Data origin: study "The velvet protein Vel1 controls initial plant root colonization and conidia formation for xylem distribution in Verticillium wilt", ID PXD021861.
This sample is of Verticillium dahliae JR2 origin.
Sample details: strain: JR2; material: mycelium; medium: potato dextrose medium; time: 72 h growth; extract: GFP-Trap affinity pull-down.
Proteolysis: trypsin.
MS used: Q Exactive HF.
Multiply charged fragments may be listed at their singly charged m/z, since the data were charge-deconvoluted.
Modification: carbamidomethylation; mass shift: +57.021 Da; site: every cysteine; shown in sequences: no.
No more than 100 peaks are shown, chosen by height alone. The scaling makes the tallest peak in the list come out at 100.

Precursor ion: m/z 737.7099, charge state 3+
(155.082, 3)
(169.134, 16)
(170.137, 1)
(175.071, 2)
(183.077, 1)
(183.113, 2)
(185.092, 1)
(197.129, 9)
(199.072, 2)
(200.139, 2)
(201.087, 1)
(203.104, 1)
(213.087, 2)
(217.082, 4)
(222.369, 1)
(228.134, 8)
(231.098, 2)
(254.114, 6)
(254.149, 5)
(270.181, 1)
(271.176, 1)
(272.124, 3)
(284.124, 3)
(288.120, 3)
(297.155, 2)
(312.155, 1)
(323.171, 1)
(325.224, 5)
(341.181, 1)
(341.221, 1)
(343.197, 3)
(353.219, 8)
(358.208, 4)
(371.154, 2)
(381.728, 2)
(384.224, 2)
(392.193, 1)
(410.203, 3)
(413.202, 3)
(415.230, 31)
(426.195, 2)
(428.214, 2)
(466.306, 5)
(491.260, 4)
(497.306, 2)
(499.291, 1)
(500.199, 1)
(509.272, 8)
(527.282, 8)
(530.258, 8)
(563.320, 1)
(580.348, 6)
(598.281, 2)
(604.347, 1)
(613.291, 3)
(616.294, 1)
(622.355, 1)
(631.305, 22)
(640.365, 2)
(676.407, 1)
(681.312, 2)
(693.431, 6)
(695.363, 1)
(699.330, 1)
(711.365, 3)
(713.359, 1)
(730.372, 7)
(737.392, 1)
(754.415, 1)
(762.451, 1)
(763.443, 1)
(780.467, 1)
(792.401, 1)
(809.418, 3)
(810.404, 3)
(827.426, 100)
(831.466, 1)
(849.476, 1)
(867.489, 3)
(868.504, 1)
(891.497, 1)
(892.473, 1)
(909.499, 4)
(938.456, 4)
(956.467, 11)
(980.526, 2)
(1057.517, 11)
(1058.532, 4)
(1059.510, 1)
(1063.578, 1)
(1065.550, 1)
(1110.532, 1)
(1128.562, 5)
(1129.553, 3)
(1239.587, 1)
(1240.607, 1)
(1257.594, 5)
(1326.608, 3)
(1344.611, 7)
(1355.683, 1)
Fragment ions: 358.208 y3 | 415.230 y4 | 530.258 y5 | 631.305 y6 | 730.372 y7 | 827.426 y8 | 956.467 y9 | 1057.517 y10 | 1128.562 y11 | 1257.594 y12 | 175.071 b2 | 272.124 b3 | 428.214 b5 | 527.282 b6 | 640.365 b7 | 754.415 b8 | 867.489 b9 | 341.181 y3-NH3 | 613.291 y6-H2O | 809.418 y8-H2O | 810.404 y8-NH3 | 938.456 y9-H2O | 1110.532 y11-H2O | 1239.587 y12-H2O | 1326.608 y13-H2O | 254.114 b3-H2O | 410.203 b5-H2O | 509.272 b6-H2O | 622.355 b7-H2O | 849.476 b9-H2O | 1065.550 b11-H2O | 499.291 a6 | 155.082 GP internal | 169.134 PV-CO internal | 183.077 EA-H2O internal | 185.092 SP internal | 197.129 PV internal | 199.072 SE-H2O internal | 200.139 IN-CO internal | 201.087 EA internal | 203.104 TE-CO internal | 213.087 TE-H2O internal | 217.082 SE internal | 228.134 IN internal | 231.098 TE internal | 254.149 PVG internal | 270.181 GVI internal | 288.120 SEA internal | 341.221 INL internal | 353.219 PVGV internal | 371.154 TDGP internal | 384.224 GVIN internal | 413.202 PVTD internal | 466.306 PVGVI internal | 580.348 PVGVIN internal | 170.137 PV-CO internal iso1
Candidate: SSPVGVINLSEATEPVTDGPNK - 99%
Modifications: none; Formula: C94H155N25O36; Precursor error: +0.5 ppm; Intensity explained: 81%; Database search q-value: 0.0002; Precursor neutral mass: 2210.108 Da; Stretches of unproven order: V4-G5, P20-K22